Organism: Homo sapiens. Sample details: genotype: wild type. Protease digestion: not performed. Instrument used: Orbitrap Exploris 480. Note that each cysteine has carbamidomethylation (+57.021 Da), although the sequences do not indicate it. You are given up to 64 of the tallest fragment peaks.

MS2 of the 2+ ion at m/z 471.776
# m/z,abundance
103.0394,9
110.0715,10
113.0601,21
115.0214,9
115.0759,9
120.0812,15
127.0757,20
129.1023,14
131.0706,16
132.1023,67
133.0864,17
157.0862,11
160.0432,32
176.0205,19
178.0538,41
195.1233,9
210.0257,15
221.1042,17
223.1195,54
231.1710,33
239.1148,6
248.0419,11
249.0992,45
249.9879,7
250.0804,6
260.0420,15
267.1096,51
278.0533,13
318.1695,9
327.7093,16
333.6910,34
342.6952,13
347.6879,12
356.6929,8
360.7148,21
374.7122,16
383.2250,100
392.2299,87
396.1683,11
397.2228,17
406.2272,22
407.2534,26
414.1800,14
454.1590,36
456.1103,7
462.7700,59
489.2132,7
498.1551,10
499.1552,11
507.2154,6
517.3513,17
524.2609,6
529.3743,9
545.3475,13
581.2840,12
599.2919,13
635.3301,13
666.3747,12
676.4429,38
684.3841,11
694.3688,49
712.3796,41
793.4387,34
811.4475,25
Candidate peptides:
1. EHFKGLVL (confidence 0.99)
Theoretical neutral mass: 941.5335 Da | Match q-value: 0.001 | Order not fixed by the main ion series: K4-G5
Peak annotations:
110.0715	H immonium
120.0812	F immonium
132.1023	y1
231.1710	y2
239.1148	a2
249.0992	b2-H2O
267.1096	b2
347.6879	b6-H2O++
356.6929	b6++
396.1683	b3-H2O
397.2228	b7-H2O++
406.2272	b7++
407.2534	y7++
414.1800	b3
462.7700	p-H2O++
524.2609	b4-H2O
529.3743	y5
581.2840	b5-H2O
599.2919	b5
676.4429	y6
684.3841	a6
694.3688	b6-H2O
712.3796	b6
793.4387	b7-H2O
811.4475	b7